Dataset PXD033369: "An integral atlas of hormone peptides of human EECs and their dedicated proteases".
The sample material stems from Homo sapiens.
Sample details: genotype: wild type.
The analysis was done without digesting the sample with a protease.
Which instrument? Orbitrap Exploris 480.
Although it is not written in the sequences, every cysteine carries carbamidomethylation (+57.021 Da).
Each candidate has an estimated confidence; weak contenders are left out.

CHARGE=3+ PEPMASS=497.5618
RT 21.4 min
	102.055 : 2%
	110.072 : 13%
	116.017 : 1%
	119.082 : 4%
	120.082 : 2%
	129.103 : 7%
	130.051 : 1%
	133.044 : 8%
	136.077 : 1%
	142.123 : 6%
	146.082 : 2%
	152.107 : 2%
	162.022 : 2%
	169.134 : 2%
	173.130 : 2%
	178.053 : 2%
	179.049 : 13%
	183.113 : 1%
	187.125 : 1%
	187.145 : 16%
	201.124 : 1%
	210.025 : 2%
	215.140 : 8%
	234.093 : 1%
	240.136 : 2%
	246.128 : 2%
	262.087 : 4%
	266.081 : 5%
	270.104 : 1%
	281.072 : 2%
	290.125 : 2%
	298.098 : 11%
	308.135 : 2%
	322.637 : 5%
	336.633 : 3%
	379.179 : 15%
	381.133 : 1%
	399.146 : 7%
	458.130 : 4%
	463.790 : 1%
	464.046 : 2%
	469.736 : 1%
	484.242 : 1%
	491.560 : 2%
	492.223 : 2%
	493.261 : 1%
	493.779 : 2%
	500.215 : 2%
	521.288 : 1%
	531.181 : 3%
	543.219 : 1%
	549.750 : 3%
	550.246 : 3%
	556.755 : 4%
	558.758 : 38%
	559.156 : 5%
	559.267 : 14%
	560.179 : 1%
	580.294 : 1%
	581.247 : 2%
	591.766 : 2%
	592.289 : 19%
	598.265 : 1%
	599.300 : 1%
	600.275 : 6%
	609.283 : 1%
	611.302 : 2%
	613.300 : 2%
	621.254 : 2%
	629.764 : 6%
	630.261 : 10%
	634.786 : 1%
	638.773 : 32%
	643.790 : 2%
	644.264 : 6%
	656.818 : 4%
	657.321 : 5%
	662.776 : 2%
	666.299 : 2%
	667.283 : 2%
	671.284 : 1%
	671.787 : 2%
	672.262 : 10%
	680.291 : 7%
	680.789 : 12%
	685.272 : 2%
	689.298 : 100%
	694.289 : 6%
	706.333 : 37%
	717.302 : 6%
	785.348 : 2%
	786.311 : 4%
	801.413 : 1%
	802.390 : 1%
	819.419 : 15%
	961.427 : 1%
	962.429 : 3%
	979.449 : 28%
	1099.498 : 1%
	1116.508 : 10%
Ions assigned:
m/z 179.049: y1+
m/z 266.081: y2+
m/z 592.289: y5+
m/z 706.333: y6+
m/z 819.419: y7+
m/z 979.449: y8+
m/z 1116.508: y9+
m/z 558.758: y9++
m/z 638.773: y10++
m/z 689.298: y11++
m/z 215.140: b2+
m/z 672.262: b5+
m/z 336.633: b5++
m/z 785.348: b6+
m/z 556.755: b9++
m/z 613.300: b10++
m/z 656.818: b11++
m/z 801.413: y7-H2O+
m/z 802.390: y7-NH3+
m/z 962.429: y8-NH3+
m/z 549.750: y9-H2O++
m/z 550.246: y9-NH3++
m/z 629.764: y10-H2O++
m/z 630.261: y10-NH3++
m/z 680.291: y11-H2O++
m/z 680.789: y11-NH3++
m/z 187.145: a2+
m/z 644.264: a5+
m/z 491.560: p-H2O+++
m/z 173.130: internal LS-CO
m/z 183.113: internal LS-H2O
m/z 201.124: internal LS
m/z 234.093: internal TC-CO
m/z 262.087: internal TC
m/z 270.104: internal CH-CO
m/z 298.098: internal CH
m/z 381.133: internal TCH-H2O
m/z 399.146: internal TCH
m/z 458.130: internal CHC
m/z 110.072: H immonium
m/z 133.044: C(cam) immonium
m/z 657.321: b11++ isotope
Top hit: ITCHCINGRLSC (99%)
Precursor error: +3.2 ppm
Cleavages seen: 10 of 11
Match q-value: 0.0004
From protein: Mucin-6 (MUC6, Q6W4X9)
Location: 742-753
Precursor neutral mass: 1489.664 Da